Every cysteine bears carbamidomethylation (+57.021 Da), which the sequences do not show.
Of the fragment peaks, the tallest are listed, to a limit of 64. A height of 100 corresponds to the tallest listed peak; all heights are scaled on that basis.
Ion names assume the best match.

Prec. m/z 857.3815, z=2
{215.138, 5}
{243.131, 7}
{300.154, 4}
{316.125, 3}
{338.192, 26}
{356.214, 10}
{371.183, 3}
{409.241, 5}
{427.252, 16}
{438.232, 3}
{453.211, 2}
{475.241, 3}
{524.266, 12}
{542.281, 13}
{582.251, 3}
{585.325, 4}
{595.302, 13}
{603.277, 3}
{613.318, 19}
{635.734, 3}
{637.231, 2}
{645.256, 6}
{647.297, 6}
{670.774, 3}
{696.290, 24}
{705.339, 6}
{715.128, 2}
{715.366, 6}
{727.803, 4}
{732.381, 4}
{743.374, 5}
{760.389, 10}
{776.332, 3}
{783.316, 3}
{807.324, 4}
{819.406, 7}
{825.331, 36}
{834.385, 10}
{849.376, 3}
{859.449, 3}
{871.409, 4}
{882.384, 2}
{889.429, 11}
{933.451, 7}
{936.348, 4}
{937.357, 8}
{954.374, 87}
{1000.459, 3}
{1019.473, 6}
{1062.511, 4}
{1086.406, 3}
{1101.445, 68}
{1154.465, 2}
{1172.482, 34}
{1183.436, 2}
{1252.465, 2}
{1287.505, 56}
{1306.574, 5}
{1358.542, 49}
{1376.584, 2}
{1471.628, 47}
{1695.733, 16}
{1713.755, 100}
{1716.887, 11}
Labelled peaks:
1713.755  precursor
954.374  y7
1101.445  y8
1287.505  y10
1358.542  y11
1471.628  y12
825.331  y6
1172.482  y9
696.290  y5
613.318  b6
427.252  b4
595.302  b6-H2O
542.281  b5
524.266  b5-H2O
889.429  b8
760.389  b7
356.214  b3
937.357  y7-NH3
243.131  b2
409.241  b4-H2O
215.138  a2
727.803  y12-NH3++
807.324  y6-H2O
300.154  internal-LAD
871.409  b8-H2O
585.325  a6
670.774  y11-H2O++
635.734  y10-NH3++
582.251  y4
1000.459  b9-H2O
1376.584  b12
453.211  y3
1154.465  y9-H2O
Assignment: ELLADAFEENEDYR
Confidence: 0.99
Intensity explained: 80% | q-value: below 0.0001 | Species: Periconia digitata | Measured neutral mass: 1712.748 Da | Stretches of unproven order: E1-L2, Y13-R14

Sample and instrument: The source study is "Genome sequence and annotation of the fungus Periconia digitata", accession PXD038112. In terms of species, the sample is from Periconia digitata. Recorded for this sample: strain: Y3 (CNCM I-4278); material: mycelium. Proteolysis was carried out with trypsin. Instrument for these spectra: timsTOF Pro.